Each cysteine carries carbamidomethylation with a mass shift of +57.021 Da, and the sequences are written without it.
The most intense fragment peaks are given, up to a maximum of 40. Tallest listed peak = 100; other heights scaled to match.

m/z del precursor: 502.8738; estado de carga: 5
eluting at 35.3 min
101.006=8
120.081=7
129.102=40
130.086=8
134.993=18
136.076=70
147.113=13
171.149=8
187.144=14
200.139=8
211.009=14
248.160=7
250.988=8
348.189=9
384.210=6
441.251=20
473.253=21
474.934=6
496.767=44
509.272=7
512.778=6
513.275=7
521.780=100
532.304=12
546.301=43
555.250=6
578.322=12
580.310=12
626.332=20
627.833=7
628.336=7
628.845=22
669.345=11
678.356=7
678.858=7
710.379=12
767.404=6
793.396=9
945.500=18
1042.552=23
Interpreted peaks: 120.08 [b3-H2O++], 129.10 [y1-H2O], 130.09 [y1-NH3], 136.08 [imm Y], 147.11 [y1], 200.14 [b2], 248.16 [y2], 348.19 [y9+++], 384.21 [b7++], 473.25 [y8++], 496.77 [b9++], 512.78 [y9-H2O++], 513.28 [y9-H2O++ isotope], 521.78 [y9++], 546.30 [b10++], 578.32 [y10++], 627.83 [b11++], 628.34 [parent++++], 628.85 [y11++], 669.35 [b12-H2O++], 678.36 [b12++], 678.86 [b12++ isotope], 710.38 [y12++], 945.50 [y8], 1042.55 [y9]
Candidates:
* AKGQPREPQVYTLPPSRDELTK (confidence 90%)
Formula: C110H180N32O35 | Error: +1.5 ppm | Backbone bonds with an ion: 10 of 21 | Observed mass: 2509.333 Da | Order taken from the database: A1-K2, G3-E7, P8-Q9, P15-L20

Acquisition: The sample was taken from Homo sapiens. Conditions of this sample: run type: fraction series; material: ureter tissue; clinical group: healthy; extract: whole tissue protein extract, OFFGel isoelectric focusing prefractionation, tryptic digest; method: Q Exactive, 120 min reversed-phase gradient, DDA; fraction: OFFGel fraction 10. Digest: trypsin. Fragmented by HCD.